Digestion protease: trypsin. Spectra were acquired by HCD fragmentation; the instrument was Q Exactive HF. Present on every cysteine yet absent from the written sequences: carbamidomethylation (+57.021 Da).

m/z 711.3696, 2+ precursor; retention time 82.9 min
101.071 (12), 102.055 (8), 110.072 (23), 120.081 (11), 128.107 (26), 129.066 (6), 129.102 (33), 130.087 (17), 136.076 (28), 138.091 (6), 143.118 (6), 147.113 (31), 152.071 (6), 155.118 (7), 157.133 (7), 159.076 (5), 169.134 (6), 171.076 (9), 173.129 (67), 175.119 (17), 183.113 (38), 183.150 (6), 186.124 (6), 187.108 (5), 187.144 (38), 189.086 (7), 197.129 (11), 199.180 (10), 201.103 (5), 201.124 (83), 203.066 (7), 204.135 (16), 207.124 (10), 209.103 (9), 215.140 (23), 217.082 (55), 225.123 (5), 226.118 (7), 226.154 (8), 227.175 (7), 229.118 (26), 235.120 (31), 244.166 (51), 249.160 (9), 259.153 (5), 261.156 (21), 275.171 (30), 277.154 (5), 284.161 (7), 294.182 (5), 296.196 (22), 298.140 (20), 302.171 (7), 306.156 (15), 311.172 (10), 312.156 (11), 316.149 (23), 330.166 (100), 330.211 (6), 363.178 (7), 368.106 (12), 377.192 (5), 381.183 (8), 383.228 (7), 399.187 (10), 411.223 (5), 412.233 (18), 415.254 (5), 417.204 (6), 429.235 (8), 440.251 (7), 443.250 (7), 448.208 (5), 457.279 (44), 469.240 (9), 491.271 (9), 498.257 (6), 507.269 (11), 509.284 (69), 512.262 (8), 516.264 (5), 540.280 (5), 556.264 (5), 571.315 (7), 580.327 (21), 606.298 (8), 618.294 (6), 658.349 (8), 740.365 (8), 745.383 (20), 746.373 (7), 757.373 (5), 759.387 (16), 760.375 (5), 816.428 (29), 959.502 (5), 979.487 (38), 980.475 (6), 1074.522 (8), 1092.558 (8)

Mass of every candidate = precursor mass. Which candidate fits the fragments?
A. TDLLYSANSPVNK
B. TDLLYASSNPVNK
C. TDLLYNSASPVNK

Select B (TDLLYASSNPVNK). How many b and y ions does each candidate match? 10 for A, 12 for B and 9 for C.

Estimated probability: 99%
Fragment ions:
| m/z | ion |
|---|---|
| 147.113 | y_1 |
| 261.156 | y_2 |
| 457.279 | y_4 |
| 571.315 | y_5 |
| 658.349 | y_6 |
| 745.383 | y_7 |
| 816.428 | y_8 |
| 979.487 | y_9 |
| 1092.558 | y_10 |
| 217.082 | b_2 |
| 330.166 | b_3 |
| 443.250 | b_4 |
| 129.102 | y_1-H2O |
| 130.087 | y_1-NH3 |
| 440.251 | y_4-NH3 |
| 312.156 | b_3-H2O |
| 746.373 | b_7-H2O |
| 189.086 | a_2 |
| 302.171 | a_3 |
| 415.254 | a_4 |
| 311.172 | NPV internal |
| 136.076 | immonium Y |